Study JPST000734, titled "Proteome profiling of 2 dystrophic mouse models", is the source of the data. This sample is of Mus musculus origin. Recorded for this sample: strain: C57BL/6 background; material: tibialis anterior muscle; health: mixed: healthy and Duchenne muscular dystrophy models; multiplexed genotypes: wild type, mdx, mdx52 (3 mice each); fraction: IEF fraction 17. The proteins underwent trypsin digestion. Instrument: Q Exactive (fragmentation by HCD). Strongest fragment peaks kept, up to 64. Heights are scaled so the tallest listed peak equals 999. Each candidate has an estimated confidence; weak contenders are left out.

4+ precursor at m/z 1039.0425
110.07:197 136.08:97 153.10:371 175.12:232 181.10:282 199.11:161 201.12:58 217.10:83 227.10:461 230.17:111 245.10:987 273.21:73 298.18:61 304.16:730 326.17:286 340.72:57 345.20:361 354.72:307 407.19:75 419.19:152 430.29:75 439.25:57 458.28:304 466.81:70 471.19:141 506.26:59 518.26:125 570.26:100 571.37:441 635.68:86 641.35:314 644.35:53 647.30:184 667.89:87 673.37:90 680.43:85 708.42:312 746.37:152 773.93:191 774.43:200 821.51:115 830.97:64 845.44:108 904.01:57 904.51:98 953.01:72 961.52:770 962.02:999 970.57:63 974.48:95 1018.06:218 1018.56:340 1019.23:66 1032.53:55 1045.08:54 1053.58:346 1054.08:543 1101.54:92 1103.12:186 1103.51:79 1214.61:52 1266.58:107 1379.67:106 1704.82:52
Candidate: [TMT6plex]-DLLHIGTQARPDLFDLAVPM[Oxidation]PEVLYEEVVEVDER
Estimated probability: 99%
Mass error: +2.8 ppm | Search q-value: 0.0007 | From protein: 5-oxoprolinase (Oplah, Q8K010)
Fragment matches:
110.07 197 immonium H
136.08 97 immonium Y
153.10 371 unknown
175.12 232 y1
181.10 282 unknown
199.11 161 internal-PE-CO
201.12 58 unknown
217.10 83 internal-PM[Oxidation]-CO
227.10 461 internal-PE
230.17 111 intact tag
245.10 987 internal-PM[Oxidation]
273.21 73 unknown
298.18 61 unknown
304.16 730 y2
326.17 286 internal-PDL
340.72 57 unknown
345.20 361 b1
354.72 307 b4 2+
407.19 75 unknown
419.19 152 y3
430.29 75 a2
439.25 57 internal-PEVL
458.28 304 b2
466.81 70 unknown
471.19 141 internal-PM[Oxidation]PE
506.26 59 unknown
518.26 125 y4
570.26 100 internal-PM[Oxidation]PEV
571.37 441 b3
635.68 86 unknown
641.35 314 b15 3+
644.35 53 unknown
647.30 184 y5
667.89 87 b10 2+
673.37 90 unknown
680.43 85 a4
708.42 312 b4
746.37 152 y6
773.93 191 b12 2+
774.43 200 b12 2+ isotope
821.51 115 b5
830.97 64 unknown
845.44 108 y7
904.01 57 b14 2+
904.51 98 b14 2+ isotope
953.01 72 b15-NH3 2+
961.52 770 b15 2+
962.02 999 b15 2+ isotope
970.57 63 unknown
974.48 95 y8
1018.06 218 b16 2+
1018.56 340 b16 2+ isotope
1019.23 66 unknown
1032.53 55 unknown
1045.08 54 b17-NH3 2+
1053.58 346 b17 2+
1054.08 543 b17 2+ isotope
1101.54 92 unknown
1103.12 186 b18 2+
1103.51 79 unknown
1214.61 52 unknown
1266.58 107 y10
1379.67 106 y11
1704.82 52 y14